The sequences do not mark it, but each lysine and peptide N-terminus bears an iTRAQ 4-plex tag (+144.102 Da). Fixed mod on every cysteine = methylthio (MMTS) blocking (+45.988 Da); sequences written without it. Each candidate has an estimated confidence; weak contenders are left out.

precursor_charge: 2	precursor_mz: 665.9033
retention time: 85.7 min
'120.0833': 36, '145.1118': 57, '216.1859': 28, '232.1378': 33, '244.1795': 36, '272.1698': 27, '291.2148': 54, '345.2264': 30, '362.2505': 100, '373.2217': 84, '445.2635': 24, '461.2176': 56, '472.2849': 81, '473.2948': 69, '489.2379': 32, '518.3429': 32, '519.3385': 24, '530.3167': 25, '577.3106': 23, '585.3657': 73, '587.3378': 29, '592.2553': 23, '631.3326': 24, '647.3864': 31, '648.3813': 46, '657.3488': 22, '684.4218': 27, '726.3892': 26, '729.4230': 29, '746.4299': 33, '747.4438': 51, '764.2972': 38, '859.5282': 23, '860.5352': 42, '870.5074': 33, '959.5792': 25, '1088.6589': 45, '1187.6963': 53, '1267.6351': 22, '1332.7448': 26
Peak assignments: {"291.2148": "y1", "362.2505": "y2", "518.3429": "y4", "647.3864": "y5", "859.5282": "y7", "244.1795": "b1", "373.2217": "b2", "472.2849": "b3", "585.3657": "b4", "870.5074": "b7", "729.4230": "y6-NH3", "216.1859": "a1", "345.2264": "a2"}
Proposed peptide: VEVLVEGVAK
ID confidence: 0.99
Not ruled out: -
Molecular formula: C55[13C]6H107N13[15N]2O17; Calculated mass: 1329.8111 Da; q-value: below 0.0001; Taxon: Acidithiobacillus ferrooxidans; Observed mass: 1329.792 Da; Order not fixed by the main ion series: none

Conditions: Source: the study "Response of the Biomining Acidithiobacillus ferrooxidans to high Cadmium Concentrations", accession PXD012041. The sample analysed here came from Acidithiobacillus ferrooxidans ATCC 53993. The digesting enzyme was trypsin. Instrument of acquisition: TripleTOF 5600.